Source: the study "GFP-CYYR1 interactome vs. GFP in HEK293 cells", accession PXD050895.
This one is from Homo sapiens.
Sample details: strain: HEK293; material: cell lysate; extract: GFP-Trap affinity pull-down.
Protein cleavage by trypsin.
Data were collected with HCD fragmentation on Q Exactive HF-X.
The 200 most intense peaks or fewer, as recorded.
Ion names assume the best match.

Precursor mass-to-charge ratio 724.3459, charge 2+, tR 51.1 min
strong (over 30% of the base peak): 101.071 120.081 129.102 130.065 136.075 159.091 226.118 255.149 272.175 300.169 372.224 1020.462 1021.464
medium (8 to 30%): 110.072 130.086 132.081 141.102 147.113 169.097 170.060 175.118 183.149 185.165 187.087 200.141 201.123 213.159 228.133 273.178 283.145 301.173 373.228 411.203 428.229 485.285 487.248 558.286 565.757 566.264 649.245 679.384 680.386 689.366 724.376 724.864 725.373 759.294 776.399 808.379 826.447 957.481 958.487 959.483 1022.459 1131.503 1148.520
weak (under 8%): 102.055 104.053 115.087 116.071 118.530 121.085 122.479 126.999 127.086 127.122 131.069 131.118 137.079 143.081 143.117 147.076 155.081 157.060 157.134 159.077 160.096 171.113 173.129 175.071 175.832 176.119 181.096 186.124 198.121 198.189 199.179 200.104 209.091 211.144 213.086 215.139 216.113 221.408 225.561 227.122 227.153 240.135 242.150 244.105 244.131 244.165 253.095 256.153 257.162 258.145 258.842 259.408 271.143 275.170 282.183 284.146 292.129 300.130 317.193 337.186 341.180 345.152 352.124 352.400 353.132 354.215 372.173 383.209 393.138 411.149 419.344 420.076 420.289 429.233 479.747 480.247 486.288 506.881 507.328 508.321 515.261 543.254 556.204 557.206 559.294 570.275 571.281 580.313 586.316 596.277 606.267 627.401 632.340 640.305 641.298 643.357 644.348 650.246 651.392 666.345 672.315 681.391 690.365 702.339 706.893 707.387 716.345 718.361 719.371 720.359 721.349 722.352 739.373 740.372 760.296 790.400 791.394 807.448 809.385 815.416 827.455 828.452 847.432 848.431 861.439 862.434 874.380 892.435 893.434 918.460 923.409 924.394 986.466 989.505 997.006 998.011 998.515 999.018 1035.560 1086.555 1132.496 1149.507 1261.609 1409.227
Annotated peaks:
mz,ion
147.11,y1 +K
275.17,y2 +Q
372.22,y3 +P
487.25,y4 +D
558.29,y5 +A
721.35,y6 +Y
808.38,y7 +S
923.41,y8 +D
1020.46,y9 +P
1148.52,y10 +Q
1261.61,y11 +L
300.17,b2 +WL
428.23,b3 +Q
640.31,b5 +PD
129.10,y1-H2O
130.09,y1-NH3
257.16,y2-H2O
258.15,y2-NH3
354.22,y3-H2O
1131.50,y10-NH3
565.76,y10-H2O^2+
411.20,b3-NH3
272.18,a2
198.12,int(QP-CO)
213.09,int(PD)
226.12,int(QP)
242.15,int(LQ)
649.25,int(PDSYAD)
101.07,Imm-Q
136.08,Imm-Y
159.09,Imm-W
137.08,Imm-Y 13C
160.10,Imm-W 13C
227.12,int(QP) 13C
273.18,a2 13C
301.17,b2 13C
373.23,y3 13C
429.23,b3 13C
559.29,y5 13C
566.26,y10-H2O^2+ 13C
650.25,int(PDSYAD) 13C
722.35,y6 13C
809.39,y7 13C
1021.46,y9 13C
1022.46,y9 13C2
Call: WLQPDSYADPQK - secure, 99%
Modified residues: none | Chemical formula: C66H94N16O21 | Intensity explained: 48% | Source protein: E3 ubiquitin-protein ligase MYCBP2 (MYCBP2, O75592)